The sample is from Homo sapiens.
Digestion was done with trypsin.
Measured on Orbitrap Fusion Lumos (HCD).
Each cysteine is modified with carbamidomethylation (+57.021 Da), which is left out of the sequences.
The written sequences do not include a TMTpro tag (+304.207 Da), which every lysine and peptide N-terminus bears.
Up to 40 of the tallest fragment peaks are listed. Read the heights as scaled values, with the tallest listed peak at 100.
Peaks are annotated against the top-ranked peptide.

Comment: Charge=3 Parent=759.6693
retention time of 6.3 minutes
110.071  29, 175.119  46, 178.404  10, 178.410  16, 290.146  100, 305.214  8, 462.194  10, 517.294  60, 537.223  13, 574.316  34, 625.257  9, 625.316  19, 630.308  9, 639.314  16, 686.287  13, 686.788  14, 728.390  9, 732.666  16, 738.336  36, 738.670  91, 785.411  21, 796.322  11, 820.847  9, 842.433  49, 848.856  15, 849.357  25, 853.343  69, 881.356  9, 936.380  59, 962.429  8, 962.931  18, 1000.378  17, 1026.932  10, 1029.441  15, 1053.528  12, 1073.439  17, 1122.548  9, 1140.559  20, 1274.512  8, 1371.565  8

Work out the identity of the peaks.
110.07 = imm H, 175.12 = y1, 290.15 = y2, 305.21 = tag ion, 462.19 = y4, 517.29 = b2, 574.32 = b3, 625.26 = y5, 630.31 = b12-18^2, 639.31 = b12^2, 728.39 = b5, 738.34 = prec-64^3, 738.67 = prec-64^3 iso1, 785.41 = b6, 796.32 = y7, 842.43 = b7, 853.34 = y8, 936.38 = y9-64, 1000.38 = y9, 1053.53 = b10, 1073.44 = y10-64, 1122.55 = b11-18, 1140.56 = b11, 1274.51 = y13-64, 1371.57 = y14-64

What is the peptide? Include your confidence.
PDGPGGGPGGSHM[+15.9949]GGNYGDDR
Certainty: firm
Lower-ranked matches: -

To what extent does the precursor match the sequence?
Computed m/z 759.6685, giving +1.0 ppm error.

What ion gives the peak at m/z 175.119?
What appears at m/z 175.119 is y1, namely the last residue (R), charge 1+.

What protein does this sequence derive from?
RNA-binding protein FUS (FUS, P35637), residues 452 to 472.